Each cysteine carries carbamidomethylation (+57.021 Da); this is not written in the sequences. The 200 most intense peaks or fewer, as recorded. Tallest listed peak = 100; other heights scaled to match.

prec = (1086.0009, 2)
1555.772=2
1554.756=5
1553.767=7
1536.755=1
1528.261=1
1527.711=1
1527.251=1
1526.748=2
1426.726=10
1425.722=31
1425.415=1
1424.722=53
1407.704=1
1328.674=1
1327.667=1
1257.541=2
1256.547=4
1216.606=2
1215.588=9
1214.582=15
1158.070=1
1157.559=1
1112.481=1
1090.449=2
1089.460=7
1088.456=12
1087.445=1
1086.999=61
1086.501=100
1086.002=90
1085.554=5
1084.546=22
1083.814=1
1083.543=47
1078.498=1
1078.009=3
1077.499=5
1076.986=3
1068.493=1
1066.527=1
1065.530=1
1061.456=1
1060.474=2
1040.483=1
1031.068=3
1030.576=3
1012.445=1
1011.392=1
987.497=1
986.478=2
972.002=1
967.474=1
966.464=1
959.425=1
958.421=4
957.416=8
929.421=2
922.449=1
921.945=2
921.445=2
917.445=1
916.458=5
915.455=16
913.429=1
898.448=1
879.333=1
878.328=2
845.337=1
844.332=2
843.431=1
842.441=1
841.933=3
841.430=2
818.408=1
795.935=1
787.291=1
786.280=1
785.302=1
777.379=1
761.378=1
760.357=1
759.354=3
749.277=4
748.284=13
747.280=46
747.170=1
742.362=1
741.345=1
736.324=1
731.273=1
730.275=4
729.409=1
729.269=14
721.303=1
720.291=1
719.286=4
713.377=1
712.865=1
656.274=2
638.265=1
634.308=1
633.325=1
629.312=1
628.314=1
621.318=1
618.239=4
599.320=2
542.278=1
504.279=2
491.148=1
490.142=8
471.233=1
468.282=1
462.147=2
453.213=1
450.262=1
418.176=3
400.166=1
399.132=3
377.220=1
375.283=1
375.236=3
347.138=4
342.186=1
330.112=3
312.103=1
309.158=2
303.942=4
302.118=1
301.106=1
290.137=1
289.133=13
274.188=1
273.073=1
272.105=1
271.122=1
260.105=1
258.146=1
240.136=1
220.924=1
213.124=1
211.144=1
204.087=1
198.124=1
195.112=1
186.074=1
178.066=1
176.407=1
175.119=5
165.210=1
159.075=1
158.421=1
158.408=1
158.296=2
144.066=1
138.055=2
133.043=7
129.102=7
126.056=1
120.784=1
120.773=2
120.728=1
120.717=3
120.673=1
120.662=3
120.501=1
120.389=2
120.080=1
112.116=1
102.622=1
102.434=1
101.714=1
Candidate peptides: no peptide assigned

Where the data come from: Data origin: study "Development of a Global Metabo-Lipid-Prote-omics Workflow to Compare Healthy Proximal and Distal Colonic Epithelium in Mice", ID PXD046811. Taxonomy: Mus musculus. Experimental condition: genotype: wild type; health: healthy. enzyme=trypsin. Instrument and fragmentation method: Q Exactive HF-X, HCD.